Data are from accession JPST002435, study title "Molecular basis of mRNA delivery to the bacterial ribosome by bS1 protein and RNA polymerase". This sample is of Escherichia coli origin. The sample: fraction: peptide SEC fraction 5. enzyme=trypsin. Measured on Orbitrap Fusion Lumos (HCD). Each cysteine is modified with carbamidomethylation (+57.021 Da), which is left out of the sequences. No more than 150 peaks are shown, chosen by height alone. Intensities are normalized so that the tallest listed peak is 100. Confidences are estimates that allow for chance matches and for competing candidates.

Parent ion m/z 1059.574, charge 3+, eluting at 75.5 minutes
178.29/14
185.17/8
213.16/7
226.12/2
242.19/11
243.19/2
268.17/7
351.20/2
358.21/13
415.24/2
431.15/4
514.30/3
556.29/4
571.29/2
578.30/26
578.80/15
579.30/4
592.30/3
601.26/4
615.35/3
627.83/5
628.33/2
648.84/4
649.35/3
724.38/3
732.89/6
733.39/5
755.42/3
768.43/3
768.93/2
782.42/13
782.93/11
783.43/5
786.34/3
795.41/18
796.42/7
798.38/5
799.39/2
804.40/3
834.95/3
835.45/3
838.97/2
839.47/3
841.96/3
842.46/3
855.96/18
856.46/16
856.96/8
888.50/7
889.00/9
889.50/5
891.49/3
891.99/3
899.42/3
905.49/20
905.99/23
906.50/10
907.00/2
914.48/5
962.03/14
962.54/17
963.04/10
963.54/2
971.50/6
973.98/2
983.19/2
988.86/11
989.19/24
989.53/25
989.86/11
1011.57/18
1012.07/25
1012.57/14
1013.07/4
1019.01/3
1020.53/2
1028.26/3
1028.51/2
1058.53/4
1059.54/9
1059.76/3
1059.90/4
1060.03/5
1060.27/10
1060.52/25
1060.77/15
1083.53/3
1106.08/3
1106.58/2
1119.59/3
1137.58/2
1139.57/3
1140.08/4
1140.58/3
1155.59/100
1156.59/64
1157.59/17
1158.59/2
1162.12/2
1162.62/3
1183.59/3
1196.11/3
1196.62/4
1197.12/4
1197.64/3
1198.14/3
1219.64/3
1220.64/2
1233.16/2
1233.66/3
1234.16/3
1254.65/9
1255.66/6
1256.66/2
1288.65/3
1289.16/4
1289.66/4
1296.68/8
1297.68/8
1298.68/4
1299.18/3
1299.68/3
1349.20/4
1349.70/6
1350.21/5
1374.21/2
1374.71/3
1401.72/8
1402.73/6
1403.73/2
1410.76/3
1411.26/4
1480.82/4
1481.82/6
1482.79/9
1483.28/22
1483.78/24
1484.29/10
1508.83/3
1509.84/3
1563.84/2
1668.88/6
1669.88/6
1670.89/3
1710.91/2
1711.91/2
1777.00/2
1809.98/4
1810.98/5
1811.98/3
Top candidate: IVPGLTMAALSFGHLPAVFVPSGPMASGLPNK
Reliability: firm, 99%
Modified residues: none
Elemental formula: C147H234N36O38S2
Backbone bonds with an ion: 15 of 31
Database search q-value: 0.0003
Taxon: Escherichia coli
Observed mass: 3175.700 Da
Residues the ladder does not order: I1-V2, P3-L5, T6-M7, L10-H14, P16-A17, P21-S22, P24-A26, S27-L29, P30-K32
Fragment matches: 358.21 -> y3 +PNK; 615.35 -> y6 +SGL; 914.48 -> y9 +PMA; 971.50 -> y10 +G; 1155.59 -> y12 +PS; 578.30 -> y12 2+; 1254.65 -> y13 +V; 627.83 -> y13 2+; 1401.72 -> y14 +F; 1668.88 -> y17 +PAV; 834.95 -> y17 2+; 891.49 -> y18 2+ +L; 1162.12 -> y23 2+; 1197.64 -> y24 2+ +A; 1233.16 -> y25 2+ +A; 1349.20 -> y27 2+ +TM; 1482.79 -> y30 2+ +PGL; 988.86 -> y30 3+; 213.16 -> b2 +IV; 1508.83 -> b15; 838.97 -> b17 2+ +PA; 888.50 -> b18 2+ +V; 962.03 -> b19 2+ +F; 1011.57 -> b20 2+ +V; 1137.58 -> y12-H2O; 185.17 -> a2; 268.17 -> internal-PGL; 415.24 -> internal-PAVF; 514.30 -> internal-PAVFV; 571.29 -> internal-PGLTMA; 578.80 -> y12 2+ isotope; 579.30 -> y12 2+ 2nd isotope; 628.33 -> y13 2+ isotope; 835.45 -> y17 2+ isotope; 839.47 -> b17 2+ isotope; 889.00 -> b18 2+ isotope; 889.50 -> b18 2+ 2nd isotope; 891.99 -> y18 2+ isotope; 962.54 -> b19 2+ isotope; 963.04 -> b19 2+ 2nd isotope; 963.54 -> b19 2+ 3rd isotope; 989.19 -> y30 3+ isotope; 989.53 -> y30 3+ 2nd isotope; 989.86 -> y30 3+ 3rd isotope; 1012.07 -> b20 2+ isotope; 1012.57 -> b20 2+ 2nd isotope; 1013.07 -> b20 2+ 3rd isotope; 1156.59 -> y12 isotope; 1157.59 -> y12 2nd isotope; 1158.59 -> y12 3rd isotope; 1162.62 -> y23 2+ isotope; 1198.14 -> y24 2+ isotope; 1233.66 -> y25 2+ isotope; 1234.16 -> y25 2+ 2nd isotope; 1255.66 -> y13 isotope; 1256.66 -> y13 2nd isotope; 1349.70 -> y27 2+ isotope; 1350.21 -> y27 2+ 2nd isotope; 1402.73 -> y14 isotope; 1403.73 -> y14 2nd isotope; 1483.28 -> y30 2+ isotope; 1483.78 -> y30 2+ 2nd isotope; 1484.29 -> y30 2+ 3rd isotope; 1509.84 -> b15 isotope; 1669.88 -> y17 isotope; 1670.89 -> y17 2nd isotope